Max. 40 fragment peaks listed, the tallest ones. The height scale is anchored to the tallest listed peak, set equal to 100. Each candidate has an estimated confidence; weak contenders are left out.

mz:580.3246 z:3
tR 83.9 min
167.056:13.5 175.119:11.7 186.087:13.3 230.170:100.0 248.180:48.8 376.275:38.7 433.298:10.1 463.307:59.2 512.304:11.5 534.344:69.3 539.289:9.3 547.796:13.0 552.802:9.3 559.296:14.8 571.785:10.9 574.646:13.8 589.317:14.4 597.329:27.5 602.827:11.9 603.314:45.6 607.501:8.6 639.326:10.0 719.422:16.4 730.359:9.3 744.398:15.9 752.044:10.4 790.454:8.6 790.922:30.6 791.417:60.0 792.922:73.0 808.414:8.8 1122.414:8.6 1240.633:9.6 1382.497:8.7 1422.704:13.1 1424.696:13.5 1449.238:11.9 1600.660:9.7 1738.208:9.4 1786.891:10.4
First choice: [TMT6plex]-NNRFTSAGQASK[TMT6plex]
Match confidence: 0.99
Calculated mass: 1737.9528 Da | Mass error: -0.5 ppm | Share of listed intensity explained: 45% | Source protein: Heterogeneous nuclear ribonucleoprotein L-like (HNRNPLL, Q8WVV9) | Measured neutral mass: 1737.952 Da | Stretches of unproven order: N1-S6
Annotation:
167.056:13.5 [?] 175.119:11.7 [?] 186.087:13.3 [?] 230.170:100.0 [whole tag] 248.180:48.8 [?] 376.275:38.7 [y1] 433.298:10.1 [?] 463.307:59.2 [y2] 512.304:11.5 [?] 534.344:69.3 [y3] 539.289:9.3 [b8++] 547.796:13.0 [?] 552.802:9.3 [?] 559.296:14.8 [?] 571.785:10.9 [?] 574.646:13.8 [p-NH3+++] 589.317:14.4 [?] 597.329:27.5 [b3-NH3] 602.827:11.9 [?] 603.314:45.6 [b9++] 607.501:8.6 [?] 639.326:10.0 [?] 719.422:16.4 [y5] 730.359:9.3 [?] 744.398:15.9 [b4-NH3] 752.044:10.4 [?] 790.454:8.6 [y6] 790.922:30.6 [?] 791.417:60.0 [?] 792.922:73.0 [?] 808.414:8.8 [?] 1122.414:8.6 [?] 1240.633:9.6 [?] 1382.497:8.7 [?] 1422.704:13.1 [?] 1424.696:13.5 [?] 1449.238:11.9 [?] 1600.660:9.7 [?] 1738.208:9.4 [?] 1786.891:10.4 [?]

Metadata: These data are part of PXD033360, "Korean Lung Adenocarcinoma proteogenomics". The specimen is from Homo sapiens. Enzyme: trypsin. Spectra were recorded on Q Exactive using HCD fragmentation.